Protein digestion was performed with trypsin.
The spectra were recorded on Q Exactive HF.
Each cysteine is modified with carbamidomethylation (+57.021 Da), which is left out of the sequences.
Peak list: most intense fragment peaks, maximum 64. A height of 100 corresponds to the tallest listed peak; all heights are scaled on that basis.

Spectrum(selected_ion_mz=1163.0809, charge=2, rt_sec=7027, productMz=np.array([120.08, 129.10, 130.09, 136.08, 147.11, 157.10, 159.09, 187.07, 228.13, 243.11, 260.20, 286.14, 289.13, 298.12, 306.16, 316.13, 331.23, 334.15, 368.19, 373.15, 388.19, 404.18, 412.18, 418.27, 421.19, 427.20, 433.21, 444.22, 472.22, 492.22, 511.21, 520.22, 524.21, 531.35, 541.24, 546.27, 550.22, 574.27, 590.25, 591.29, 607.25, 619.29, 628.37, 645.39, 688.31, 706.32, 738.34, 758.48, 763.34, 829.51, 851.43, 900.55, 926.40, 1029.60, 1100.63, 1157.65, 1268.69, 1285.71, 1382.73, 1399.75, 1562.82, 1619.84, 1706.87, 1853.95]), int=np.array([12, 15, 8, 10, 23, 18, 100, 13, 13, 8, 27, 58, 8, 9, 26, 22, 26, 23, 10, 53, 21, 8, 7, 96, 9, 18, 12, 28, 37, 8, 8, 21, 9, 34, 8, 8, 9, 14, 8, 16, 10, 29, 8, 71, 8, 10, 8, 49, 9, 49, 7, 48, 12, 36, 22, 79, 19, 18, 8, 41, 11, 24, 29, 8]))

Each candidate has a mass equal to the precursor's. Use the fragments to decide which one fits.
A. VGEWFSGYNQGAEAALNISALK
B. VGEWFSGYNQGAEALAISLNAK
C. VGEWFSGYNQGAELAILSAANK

A, VGEWFSGYNQGAEAALNISALK.

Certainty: confident, 99%
Interpreted peaks:
immonium F	120.08
a2	129.10
y1-NH3	130.09
immonium Y	136.08
y1	147.11
b2	157.10
immonium W	159.09
internal GE	187.07
internal LN	228.13
internal NQ	243.11
y2	260.20
b3	286.14
internal EW-H2O	298.12
internal WF-CO	306.16
internal EW	316.13
y3	331.23
internal WF	334.15
internal GEW	373.15
y4	418.27
internal WFS	421.19
a4	444.22
b4	472.22
internal GEWF	520.22
y5	531.35
a5	591.29
b5	619.29
y6	645.39
b6-H2O	688.31
b6	706.32
y7	758.48
b7	763.34
y8	829.51
y9	900.55
b8	926.40
y10	1029.60
y11	1100.63
y12	1157.65
y13-NH3	1268.69
y13	1285.71
y14-NH3	1382.73
y14	1399.75
y15	1562.82
y16	1619.84
y17	1706.87
y18	1853.95